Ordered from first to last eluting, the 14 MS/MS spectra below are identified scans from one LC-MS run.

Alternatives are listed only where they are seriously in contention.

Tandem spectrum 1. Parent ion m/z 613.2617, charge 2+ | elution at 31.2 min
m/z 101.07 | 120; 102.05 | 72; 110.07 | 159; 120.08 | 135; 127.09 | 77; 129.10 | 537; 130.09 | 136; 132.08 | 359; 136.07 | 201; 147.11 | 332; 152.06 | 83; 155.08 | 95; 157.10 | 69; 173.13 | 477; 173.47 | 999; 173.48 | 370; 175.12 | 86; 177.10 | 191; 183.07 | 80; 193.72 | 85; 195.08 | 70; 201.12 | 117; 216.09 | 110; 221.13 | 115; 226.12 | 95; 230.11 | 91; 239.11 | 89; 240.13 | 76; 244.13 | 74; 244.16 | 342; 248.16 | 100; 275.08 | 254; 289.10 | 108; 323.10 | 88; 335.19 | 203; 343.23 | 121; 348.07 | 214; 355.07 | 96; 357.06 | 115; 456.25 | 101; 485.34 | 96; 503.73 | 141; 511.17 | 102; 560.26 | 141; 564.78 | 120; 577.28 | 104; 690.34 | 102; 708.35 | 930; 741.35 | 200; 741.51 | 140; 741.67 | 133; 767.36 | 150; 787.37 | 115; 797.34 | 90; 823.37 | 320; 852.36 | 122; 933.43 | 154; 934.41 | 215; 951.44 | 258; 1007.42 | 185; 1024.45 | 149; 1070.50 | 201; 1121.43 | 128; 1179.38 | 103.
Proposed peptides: {"NC[Carbamidomethyl]QDPEFSTK": 0.99}
PTMs: carbamidomethylation on C2
Molecular formula: C50H76N14O20S
Mass error: +0.6 ppm
Bond coverage: 6 of 9
Annotated peaks:
708.35	y6+
129.10	y1-H2O+
147.11	y1+
823.37	y7+
951.44	y8+
275.08	b2+
934.41	y8-NH3+
335.19	y3+
933.43	y8-H2O+
130.09	y1-NH3+
120.08	F immonium
101.07	Q immonium
690.34	y6-H2O+
248.16	y2+
102.05	E immonium

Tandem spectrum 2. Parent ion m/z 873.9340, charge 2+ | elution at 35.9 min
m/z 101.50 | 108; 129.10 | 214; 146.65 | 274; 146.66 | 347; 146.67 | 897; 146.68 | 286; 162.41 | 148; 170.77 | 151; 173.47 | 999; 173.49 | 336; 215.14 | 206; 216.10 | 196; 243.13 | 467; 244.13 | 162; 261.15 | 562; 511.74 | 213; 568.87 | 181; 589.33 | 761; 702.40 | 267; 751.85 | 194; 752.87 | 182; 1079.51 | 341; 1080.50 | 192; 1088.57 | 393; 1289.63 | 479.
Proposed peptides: {"LENTGGSGGNSAITQVNK": 0.90}
PTMs: none
Molecular formula: C70H119N23O29
Mass error: -0.5 ppm
Bond coverage: 6 of 17
Annotated peaks:
589.33	y5+
261.15	y2+
1289.63	y14+
243.13	b2+
1088.57	y11+
702.40	y6+
129.10	y1-H2O+
215.14	a2+
216.10	int. NT
752.87	y16++
244.13	y2-NH3+

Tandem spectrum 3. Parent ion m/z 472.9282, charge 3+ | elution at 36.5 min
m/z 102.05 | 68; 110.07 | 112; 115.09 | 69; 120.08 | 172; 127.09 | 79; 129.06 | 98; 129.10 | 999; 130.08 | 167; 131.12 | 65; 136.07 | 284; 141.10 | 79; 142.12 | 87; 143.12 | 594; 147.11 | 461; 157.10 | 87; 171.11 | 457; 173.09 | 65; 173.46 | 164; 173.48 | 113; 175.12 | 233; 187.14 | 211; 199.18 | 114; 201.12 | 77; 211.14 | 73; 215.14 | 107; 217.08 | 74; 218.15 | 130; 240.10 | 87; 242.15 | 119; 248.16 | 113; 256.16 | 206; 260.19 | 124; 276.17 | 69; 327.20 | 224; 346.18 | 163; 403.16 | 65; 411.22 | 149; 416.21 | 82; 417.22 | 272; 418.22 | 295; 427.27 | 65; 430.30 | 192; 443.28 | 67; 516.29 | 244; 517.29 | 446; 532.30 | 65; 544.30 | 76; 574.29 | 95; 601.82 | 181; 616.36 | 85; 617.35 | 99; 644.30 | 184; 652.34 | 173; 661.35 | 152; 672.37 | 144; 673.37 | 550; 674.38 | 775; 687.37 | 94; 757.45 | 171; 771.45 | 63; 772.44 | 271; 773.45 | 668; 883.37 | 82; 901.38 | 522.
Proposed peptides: {"LTDSDKGQLQALK": 0.90}
PTMs: none
Molecular formula: C60H105N17O22
Mass error: +0.5 ppm
Bond coverage: 7 of 12
Annotated peaks:
129.10	y1-H2O+
147.11	y1+
187.14	a2+
601.82	y11++
652.34	y12++
757.45	y7+
130.08	y1-NH3+
260.19	y2+
215.14	b2+
544.30	y10++
443.28	y8++

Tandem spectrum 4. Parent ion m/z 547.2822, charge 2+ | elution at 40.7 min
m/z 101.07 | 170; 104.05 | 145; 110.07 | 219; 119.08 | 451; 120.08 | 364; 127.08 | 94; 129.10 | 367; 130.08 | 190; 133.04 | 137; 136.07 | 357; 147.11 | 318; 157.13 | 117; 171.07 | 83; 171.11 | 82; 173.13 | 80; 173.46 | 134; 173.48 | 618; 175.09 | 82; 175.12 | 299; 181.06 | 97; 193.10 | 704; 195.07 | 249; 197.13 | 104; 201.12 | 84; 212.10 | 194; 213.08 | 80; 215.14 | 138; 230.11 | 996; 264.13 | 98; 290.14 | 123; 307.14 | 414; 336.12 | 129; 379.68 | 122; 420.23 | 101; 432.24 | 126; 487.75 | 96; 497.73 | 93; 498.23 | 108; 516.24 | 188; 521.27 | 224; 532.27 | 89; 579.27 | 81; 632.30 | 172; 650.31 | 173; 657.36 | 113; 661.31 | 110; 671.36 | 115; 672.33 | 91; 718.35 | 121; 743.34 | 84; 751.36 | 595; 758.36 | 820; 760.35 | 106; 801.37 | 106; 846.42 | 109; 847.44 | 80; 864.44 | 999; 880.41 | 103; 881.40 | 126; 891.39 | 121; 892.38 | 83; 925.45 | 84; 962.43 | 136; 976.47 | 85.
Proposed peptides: {"TQLTETLC[Carbamidomethyl]K": 0.99}
PTMs: carbamidomethylation on C8
Molecular formula: C45H80N12O17S
Mass error: +1.2 ppm
Bond coverage: 7 of 8
Annotated peaks:
864.44	y7+
230.11	b2+
751.36	y6+
307.14	y2+
129.10	y1-H2O+
147.11	y1+
521.27	y4+
212.10	b2-H2O+
130.08	y1-NH3+
650.31	y5+
632.30	y5-H2O+
101.07	Q immonium
133.04	C(cam) immonium
420.23	y3+
487.75	y8-H2O++
213.08	b2-NH3+

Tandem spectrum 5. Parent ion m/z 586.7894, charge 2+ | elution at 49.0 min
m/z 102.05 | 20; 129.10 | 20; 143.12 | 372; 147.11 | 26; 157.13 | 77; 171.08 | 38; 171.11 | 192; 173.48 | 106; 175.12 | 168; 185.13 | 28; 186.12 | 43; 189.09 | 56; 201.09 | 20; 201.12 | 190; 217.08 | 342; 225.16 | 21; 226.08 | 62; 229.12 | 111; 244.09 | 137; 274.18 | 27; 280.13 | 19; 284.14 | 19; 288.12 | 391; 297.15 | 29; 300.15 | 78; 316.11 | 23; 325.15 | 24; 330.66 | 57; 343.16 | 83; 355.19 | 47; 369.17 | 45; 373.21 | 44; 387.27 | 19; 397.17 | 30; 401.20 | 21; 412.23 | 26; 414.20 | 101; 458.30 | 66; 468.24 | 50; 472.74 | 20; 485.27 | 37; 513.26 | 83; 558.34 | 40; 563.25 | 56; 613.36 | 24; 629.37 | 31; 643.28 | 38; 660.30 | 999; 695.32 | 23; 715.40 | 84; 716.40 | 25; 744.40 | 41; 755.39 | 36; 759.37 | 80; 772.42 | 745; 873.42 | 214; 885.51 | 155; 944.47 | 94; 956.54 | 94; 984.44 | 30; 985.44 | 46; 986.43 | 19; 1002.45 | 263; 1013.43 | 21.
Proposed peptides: {"AVENVPSWDR": 0.99}
PTMs: none
Molecular formula: C51H77N15O17
Mass error: +1.8 ppm
Bond coverage: 6 of 9
Annotated peaks:
660.30	y5+
143.12	a2+
1002.45	y8+
873.42	y7+
171.11	b2+
201.12	int. VE-CO
175.12	y1+
244.09	int. EN
229.12	int. VE
414.20	b4+
513.26	b5+
343.16	int. VEN
759.37	y6+
300.15	b3+
226.08	int. EN-H2O
330.66	y5++
563.25	y4+
985.44	y8-NH3+
643.28	y5-NH3+
485.27	a5+
397.17	b4-NH3+
984.44	y8-H2O+
325.15	int. VEN-H2O
102.05	E immonium
Further peaks fit a co-eluting peptide: TDAIGQEALVR (2+, m/z 586.82): b2+ 217.08, y2+ 274.18, b3+ 288.12, y3+ 387.27, b4+ 401.20, y4+ 458.30, y6+ 715.40, y7+ 772.42, y8+ 885.51, y9+ 956.54

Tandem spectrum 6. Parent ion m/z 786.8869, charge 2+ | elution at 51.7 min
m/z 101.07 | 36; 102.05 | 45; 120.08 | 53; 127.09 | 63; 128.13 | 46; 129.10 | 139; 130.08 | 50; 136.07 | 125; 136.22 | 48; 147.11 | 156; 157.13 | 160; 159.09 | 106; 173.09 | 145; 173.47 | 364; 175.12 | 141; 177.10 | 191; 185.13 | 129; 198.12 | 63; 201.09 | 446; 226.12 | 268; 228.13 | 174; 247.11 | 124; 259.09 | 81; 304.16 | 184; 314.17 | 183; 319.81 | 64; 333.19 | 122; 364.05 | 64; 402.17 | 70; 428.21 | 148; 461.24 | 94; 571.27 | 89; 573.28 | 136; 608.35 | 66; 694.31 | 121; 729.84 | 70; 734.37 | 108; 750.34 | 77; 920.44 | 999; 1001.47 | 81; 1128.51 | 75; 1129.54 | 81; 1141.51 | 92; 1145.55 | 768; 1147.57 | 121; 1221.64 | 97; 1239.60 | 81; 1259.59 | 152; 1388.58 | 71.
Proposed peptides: {"AELNPQPQYIDER": 0.99}
PTMs: none
Molecular formula: C68H105N19O24
Mass error: +0.8 ppm
Bond coverage: 6 of 12
Annotated peaks:
920.44	y7+
1145.55	y9+
201.09	b2+
226.12	int. PQ
304.16	y2+
314.17	b3+
228.13	int. LN
1259.59	y10+
428.21	b4+
173.09	a2+
175.12	y1+
573.28	y9++
136.07	Y immonium
198.12	int. PQ-CO
102.05	E immonium
101.07	Q immonium

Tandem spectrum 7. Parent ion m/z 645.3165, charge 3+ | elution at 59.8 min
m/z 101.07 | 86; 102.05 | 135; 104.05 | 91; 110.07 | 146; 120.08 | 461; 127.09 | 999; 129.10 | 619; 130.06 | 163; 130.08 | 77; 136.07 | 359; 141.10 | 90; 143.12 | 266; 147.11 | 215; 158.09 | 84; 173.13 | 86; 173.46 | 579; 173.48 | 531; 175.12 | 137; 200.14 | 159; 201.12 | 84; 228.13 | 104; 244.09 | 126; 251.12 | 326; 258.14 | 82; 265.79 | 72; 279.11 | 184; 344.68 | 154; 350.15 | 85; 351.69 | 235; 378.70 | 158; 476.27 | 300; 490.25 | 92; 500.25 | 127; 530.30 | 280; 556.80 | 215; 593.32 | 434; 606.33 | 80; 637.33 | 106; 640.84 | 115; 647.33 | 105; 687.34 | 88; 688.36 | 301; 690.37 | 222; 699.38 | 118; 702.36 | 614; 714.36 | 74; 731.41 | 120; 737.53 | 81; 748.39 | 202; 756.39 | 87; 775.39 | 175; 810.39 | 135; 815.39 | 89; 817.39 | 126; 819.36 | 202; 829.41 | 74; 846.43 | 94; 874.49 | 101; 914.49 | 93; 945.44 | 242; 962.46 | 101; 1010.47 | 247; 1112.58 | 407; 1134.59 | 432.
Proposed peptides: {"IKDFLNEEGADPESIEK": 0.90}
PTMs: none
Molecular formula: C84H132N20O32
Mass error: -2.1 ppm
Bond coverage: 6 of 16
Annotated peaks:
129.10	y1-H2O+
702.36	y6+
120.08	F immonium
476.27	y4+
945.44	y9+
351.69	y6++
147.11	y1+
102.05	E immonium
817.39	y7+
731.41	b6+
258.14	y2-H2O+
130.08	y1-NH3+

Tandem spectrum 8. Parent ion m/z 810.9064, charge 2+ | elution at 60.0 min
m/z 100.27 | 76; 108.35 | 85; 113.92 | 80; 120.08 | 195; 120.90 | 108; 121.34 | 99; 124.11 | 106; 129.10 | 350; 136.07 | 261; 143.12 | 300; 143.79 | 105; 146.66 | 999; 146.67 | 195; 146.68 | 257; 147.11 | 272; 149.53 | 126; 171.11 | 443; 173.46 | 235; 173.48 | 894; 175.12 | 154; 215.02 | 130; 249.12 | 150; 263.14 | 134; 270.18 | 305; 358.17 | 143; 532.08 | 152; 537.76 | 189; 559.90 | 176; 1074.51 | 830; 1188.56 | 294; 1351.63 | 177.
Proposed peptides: {"AVVYNPASQADWTAK": 0.90}
PTMs: none
Molecular formula: C73H109N19O23
Mass error: +2.4 ppm
Bond coverage: 5 of 14
Annotated peaks:
1074.51	y10+
171.11	b2+
129.10	y1-H2O+
270.18	b3+
143.12	a2+
1188.56	y11+
147.11	y1+
136.07	Y immonium
537.76	y10++
1351.63	y12+
358.17	int. ASQA

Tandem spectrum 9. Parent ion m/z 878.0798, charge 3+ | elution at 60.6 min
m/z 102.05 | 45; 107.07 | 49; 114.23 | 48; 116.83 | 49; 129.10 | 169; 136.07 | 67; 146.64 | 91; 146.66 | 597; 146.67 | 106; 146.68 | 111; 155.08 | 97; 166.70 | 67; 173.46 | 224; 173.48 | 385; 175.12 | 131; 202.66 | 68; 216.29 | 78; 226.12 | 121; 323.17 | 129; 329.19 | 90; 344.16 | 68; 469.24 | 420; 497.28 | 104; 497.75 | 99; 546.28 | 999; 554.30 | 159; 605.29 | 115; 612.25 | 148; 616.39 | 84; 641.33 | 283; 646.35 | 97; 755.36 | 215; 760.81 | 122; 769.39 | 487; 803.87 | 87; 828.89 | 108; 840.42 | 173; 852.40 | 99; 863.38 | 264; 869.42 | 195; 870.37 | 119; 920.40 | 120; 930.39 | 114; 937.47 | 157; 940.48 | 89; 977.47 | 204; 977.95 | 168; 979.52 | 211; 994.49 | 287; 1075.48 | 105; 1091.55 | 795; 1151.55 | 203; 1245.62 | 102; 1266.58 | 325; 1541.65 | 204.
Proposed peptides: {"GFTGMQGPPGPPGSSGEPGPAGASGPAGPR": 0.90}
PTMs: none
Molecular formula: C112H170N34O38S
Mass error: +1.5 ppm
Bond coverage: 12 of 29
Annotated peaks:
546.28	y13++
1091.55	y13+
769.39	y9+
469.24	y11++
994.49	y12+
641.33	y7+
977.47	y23++
1541.65	b17+
840.42	y10+
554.30	y6+
937.47	y11+
175.12	y1+
323.17	int. PGPA
226.12	int. GPA
930.39	b10+
497.28	y5+
497.75	y12++
155.08	int. GP
329.19	y3+
102.05	E immonium

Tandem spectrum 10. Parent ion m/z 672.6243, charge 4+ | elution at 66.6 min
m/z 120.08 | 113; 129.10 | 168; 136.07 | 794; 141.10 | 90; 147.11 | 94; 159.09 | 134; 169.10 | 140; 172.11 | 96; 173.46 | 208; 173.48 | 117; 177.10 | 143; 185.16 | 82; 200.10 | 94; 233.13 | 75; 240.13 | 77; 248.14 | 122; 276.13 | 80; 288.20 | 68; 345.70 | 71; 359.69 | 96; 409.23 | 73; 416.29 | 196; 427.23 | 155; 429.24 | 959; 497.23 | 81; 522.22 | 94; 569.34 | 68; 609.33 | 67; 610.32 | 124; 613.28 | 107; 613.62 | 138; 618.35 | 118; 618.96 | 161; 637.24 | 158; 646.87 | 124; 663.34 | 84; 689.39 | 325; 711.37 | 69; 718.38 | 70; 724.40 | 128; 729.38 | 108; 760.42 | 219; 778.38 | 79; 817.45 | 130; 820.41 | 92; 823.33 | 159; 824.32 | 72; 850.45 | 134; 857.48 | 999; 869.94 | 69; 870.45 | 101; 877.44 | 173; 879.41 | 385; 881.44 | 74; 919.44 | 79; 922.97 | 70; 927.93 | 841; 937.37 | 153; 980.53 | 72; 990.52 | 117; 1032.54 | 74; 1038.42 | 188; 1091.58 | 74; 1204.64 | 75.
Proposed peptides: {"QASLNLTIVDKPDPPAGIPAASDIRK": 0.90}
PTMs: none
Molecular formula: C118H199N33O38
Mass error: +1.0 ppm
Bond coverage: 8 of 25
Annotated peaks:
857.48	y8+
429.24	y8++
689.39	y6+
760.42	y7+
416.29	y3+
129.10	y1-H2O+
850.45	b17-H2O++
610.32	b6-NH3+
646.87	y13++
618.35	y5+
172.11	a2+
200.10	b2+
147.11	y1+
497.23	b5-NH3+
240.13	int. PAA
609.33	b6-H2O+

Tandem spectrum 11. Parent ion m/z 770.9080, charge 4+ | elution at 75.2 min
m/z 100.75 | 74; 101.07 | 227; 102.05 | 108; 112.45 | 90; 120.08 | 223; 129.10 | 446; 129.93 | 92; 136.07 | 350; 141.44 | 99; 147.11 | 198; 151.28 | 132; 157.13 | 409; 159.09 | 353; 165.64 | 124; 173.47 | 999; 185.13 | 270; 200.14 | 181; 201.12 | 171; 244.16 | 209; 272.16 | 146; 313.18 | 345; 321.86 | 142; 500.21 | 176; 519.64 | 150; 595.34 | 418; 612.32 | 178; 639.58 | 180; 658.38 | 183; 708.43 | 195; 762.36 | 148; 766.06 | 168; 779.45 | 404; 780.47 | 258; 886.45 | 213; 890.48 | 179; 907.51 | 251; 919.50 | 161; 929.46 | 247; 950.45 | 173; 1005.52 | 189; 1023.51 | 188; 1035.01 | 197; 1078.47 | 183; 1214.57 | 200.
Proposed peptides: {"AIQVIKPPSMLQEHEEQSQQAITAYLK": 0.90}
PTMs: none
Molecular formula: C136H222N36O43S
Mass error: +0.5 ppm
Bond coverage: 10 of 26
Annotated peaks:
129.10	y1-H2O+
595.34	y5+
157.13	a2+
779.45	y7+
136.07	Y immonium
313.18	b3+
185.13	b2+
907.51	y8+
101.07	Q immonium
1214.57	y21++
147.11	y1+
708.43	y6+
1023.51	b18++
890.48	y23+++
102.05	E immonium

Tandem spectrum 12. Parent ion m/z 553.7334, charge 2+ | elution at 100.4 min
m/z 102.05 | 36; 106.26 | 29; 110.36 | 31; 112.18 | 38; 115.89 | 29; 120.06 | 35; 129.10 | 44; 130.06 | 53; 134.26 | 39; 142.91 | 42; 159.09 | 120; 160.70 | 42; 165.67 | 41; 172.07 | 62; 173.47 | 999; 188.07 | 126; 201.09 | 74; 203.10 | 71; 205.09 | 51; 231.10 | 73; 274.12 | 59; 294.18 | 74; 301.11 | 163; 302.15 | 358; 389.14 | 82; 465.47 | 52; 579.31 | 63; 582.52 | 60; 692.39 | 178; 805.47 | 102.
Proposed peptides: {"TESWDWPW": 0.90}
PTMs: none
Molecular formula: C54H63N11O15
Mass error: +1.6 ppm
Bond coverage: 3 of 7
Annotated peaks:
302.15	y2+
159.09	W immonium
389.14	int. SWD
231.10	b2+
203.10	a2+
205.09	y1+
102.05	E immonium

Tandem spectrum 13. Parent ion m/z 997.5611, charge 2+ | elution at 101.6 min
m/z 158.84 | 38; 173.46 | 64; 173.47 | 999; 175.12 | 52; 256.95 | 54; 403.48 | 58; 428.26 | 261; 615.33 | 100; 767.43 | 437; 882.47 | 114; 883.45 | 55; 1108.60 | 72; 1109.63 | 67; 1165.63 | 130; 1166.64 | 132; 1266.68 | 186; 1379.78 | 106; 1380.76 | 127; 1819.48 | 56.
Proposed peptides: {"SSVDLLLTGLLDPLEPGVR": 0.90}
PTMs: none
Molecular formula: C89H152N22O29
Mass error: -1.0 ppm
Bond coverage: 6 of 18
Annotated peaks:
767.43	y7+
428.26	y4+
1266.68	y12+
1166.64	y11+ isotope
1165.63	y11+
1379.78	y13+
615.33	b6+
175.12	y1+

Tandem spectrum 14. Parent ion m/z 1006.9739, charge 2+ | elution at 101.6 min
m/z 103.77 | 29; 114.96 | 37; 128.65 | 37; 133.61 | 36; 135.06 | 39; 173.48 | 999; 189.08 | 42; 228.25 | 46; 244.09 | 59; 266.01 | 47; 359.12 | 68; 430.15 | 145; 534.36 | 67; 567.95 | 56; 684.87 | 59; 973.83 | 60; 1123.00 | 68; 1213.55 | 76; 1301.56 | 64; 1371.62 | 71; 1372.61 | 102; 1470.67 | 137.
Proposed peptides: {"DQDAIVASFDQLYDAWR": 0.90}
PTMs: none
Molecular formula: C90H129N23O30
Mass error: +2.8 ppm
Bond coverage: 6 of 16
Annotated peaks:
430.15	b4+
1470.67	y12+
1213.55	y9+
1371.62	y11+
359.12	b3+
244.09	b2+

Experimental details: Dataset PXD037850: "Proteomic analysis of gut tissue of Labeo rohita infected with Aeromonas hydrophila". Sample from Labeo rohita. Experimental condition: material: intestine tissue; treatment: vehicle (PBS injection); time: 48 hours post infection. The peptides come from proteins digested with trypsin. MS/MS on Orbitrap Fusion, fragmentation by HCD.